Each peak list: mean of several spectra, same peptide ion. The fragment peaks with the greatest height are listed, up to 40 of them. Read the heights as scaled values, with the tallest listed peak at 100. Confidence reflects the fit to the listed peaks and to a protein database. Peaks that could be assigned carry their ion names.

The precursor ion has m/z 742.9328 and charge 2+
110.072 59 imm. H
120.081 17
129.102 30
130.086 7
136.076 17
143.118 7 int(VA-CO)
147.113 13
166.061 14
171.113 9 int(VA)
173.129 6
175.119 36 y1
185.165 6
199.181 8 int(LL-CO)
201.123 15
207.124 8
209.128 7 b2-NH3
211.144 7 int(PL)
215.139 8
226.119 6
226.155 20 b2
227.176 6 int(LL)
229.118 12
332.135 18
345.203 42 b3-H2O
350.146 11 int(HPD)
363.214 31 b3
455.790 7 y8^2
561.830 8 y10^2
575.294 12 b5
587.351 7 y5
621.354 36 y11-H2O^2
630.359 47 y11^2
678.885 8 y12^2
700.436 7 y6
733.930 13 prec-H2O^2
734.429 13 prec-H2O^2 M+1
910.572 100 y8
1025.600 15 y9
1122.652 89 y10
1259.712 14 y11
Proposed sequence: KPHPDPLLLVAER
Posterior probability: 99%
Next best: none in contention
Molecular formula: C68H113N19O18
Explained intensity: 78%
Bonds covered: 8 of 12
Protein's organism: Escherichia coli
Order not shown by the fragments: P6-L7, L9-E12

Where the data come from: Biological source: Escherichia coli. Fragmentation technique: HCD.